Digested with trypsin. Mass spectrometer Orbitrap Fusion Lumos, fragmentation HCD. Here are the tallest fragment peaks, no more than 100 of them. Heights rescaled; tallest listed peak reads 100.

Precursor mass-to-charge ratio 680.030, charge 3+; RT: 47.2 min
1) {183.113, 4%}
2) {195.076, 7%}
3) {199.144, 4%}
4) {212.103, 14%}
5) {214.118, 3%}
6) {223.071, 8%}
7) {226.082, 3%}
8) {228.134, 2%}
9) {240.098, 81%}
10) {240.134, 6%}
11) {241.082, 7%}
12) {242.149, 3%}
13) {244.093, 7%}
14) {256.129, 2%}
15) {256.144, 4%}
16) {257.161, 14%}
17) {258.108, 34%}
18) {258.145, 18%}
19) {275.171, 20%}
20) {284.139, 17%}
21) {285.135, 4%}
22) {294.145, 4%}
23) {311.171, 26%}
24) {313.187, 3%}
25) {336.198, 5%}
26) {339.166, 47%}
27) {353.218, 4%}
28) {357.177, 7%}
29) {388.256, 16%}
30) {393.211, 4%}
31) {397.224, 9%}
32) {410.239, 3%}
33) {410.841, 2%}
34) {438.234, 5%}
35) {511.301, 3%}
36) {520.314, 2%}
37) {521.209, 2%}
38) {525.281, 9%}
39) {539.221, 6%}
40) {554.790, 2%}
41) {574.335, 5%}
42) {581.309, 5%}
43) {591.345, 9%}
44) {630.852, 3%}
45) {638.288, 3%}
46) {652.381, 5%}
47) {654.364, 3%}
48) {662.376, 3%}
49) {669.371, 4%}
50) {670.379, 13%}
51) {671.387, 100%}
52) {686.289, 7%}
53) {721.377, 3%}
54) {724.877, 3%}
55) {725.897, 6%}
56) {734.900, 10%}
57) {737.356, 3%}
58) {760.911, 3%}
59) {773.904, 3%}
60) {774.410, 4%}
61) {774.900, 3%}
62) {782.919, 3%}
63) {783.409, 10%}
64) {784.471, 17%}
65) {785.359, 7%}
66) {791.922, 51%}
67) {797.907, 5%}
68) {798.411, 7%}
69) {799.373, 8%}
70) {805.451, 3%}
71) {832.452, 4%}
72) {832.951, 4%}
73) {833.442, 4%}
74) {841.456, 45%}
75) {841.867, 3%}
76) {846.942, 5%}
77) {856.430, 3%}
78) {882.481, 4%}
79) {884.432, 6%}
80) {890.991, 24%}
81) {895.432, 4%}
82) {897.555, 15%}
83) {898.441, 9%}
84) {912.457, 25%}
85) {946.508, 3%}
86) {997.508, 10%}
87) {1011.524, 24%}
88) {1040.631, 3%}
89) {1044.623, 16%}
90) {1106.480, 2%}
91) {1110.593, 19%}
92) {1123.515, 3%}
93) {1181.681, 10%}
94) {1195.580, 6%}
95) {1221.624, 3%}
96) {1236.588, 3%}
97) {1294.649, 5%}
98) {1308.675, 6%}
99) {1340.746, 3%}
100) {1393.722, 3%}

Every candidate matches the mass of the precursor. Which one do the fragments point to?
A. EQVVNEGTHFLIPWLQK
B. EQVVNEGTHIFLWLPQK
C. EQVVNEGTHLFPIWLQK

A, i.e. EQVVNEGTHFLIPWLQK.

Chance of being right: 0.99
Labelled peaks: 199.144 VV internal, 214.118 VN internal, 226.082 NE-H2O internal, 228.134 QV internal, 240.098 b(2)-H2O, 241.082 b(2)-NH3, 242.149 LQ internal, 244.093 NE internal, 256.144 PW-CO internal, 257.161 y(2)-H2O, 258.108 b(2), 258.145 y(2)-NH3, 275.171 y(2), 284.139 PW internal, 285.135 HF internal, 313.187 VVN internal, 336.198 y(5) 2+, 339.166 b(3)-H2O, 357.177 b(3), 388.256 y(3), 397.224 IPW internal, 438.234 b(4)-H2O, 511.301 HFLI internal, 525.281 PWLQ internal, 574.335 y(4), 591.345 y(9) 2+, 654.364 y(5)-NH3, 670.379 y(11) 2+, 671.387 y(5), 725.897 y(12)-H2O 2+, 734.900 y(12) 2+, 782.919 y(13)-H2O 2+, 783.409 y(13)-NH3 2+, 784.471 y(6), 791.922 y(13) 2+, 832.452 y(14)-H2O 2+, 832.951 y(14)-NH3 2+, 841.456 y(14) 2+, 882.481 y(15)-NH3 2+, 890.991 y(15) 2+, 897.555 y(7), 946.508 y(16)-NH3 2+, 1044.623 y(8), 1123.515 b(10)-H2O, 1181.681 y(9)